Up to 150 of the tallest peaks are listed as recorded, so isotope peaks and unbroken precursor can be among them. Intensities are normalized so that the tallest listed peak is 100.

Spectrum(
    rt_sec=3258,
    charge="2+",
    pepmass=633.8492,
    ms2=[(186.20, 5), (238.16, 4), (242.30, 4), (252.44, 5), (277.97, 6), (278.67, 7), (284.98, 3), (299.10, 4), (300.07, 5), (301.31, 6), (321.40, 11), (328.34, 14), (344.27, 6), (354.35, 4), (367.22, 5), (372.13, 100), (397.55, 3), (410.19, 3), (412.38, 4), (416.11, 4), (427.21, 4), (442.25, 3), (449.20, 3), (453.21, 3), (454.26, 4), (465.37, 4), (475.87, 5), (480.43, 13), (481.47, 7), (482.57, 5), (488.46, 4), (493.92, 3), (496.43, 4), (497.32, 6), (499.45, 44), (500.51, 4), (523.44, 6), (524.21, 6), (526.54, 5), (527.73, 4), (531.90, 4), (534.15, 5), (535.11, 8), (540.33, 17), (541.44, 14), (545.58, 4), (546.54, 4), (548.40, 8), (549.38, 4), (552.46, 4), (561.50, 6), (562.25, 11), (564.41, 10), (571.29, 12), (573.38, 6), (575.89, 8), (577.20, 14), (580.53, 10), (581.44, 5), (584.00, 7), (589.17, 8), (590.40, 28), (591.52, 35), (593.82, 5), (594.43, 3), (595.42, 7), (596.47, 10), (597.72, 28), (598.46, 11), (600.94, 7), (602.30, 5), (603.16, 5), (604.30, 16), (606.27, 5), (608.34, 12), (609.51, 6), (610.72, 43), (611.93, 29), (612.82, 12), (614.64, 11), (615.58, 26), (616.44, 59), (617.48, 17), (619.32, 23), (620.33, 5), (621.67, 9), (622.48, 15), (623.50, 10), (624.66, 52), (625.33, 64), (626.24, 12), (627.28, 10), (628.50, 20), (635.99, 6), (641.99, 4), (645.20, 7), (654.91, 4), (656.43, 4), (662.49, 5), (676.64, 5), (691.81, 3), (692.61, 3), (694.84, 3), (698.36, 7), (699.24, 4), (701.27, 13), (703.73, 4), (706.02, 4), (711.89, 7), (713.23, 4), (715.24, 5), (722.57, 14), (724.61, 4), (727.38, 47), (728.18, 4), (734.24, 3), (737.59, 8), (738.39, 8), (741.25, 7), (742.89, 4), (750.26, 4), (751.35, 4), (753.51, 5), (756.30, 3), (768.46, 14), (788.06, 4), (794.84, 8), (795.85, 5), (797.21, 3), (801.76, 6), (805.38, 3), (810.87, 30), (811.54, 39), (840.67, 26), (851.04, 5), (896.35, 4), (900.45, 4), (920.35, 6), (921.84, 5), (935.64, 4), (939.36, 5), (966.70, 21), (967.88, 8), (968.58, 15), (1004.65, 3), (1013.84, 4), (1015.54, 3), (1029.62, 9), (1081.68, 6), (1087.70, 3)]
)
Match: GQLQLVEGNFR(+6)
Reliability: firm
Molecular formula: C49[13C]6H89N17O17
Theoretical neutral mass: 1265.6824 Da
Backbone bonds with an ion: 8 of 10
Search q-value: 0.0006
Observed mass: 1265.684 Da
Residues whose order the peaks leave open: G1-Q2, F10-R11
Labelled peaks: 625.33 (precursor-18(2+)); 727.38 (y6); 499.45 (y4); 628.50 (y5); 540.33 (b5); 968.58 (y8); 622.48 (b6-17); 768.46 (b7); 328.34 (y2); 1081.68 (y9); 186.20 (b2); 427.21 (b4); 728.18 (y6 isotope); 500.51 (y4 isotope); 442.25 (y3); 410.19 (b4-17)

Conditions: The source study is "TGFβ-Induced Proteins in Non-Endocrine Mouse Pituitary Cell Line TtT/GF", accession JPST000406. The specimen is from Mus musculus. Conditions of this sample: strain: TtT/GF; material: cultured cells; silac mix: vehicle (light) and TGFβ (heavy); fraction: fraction 13. Proteolysis was carried out with trypsin. Spectrometer: LTQ Orbitrap. The fragment scans are low resolution (about ±0.5 m/z).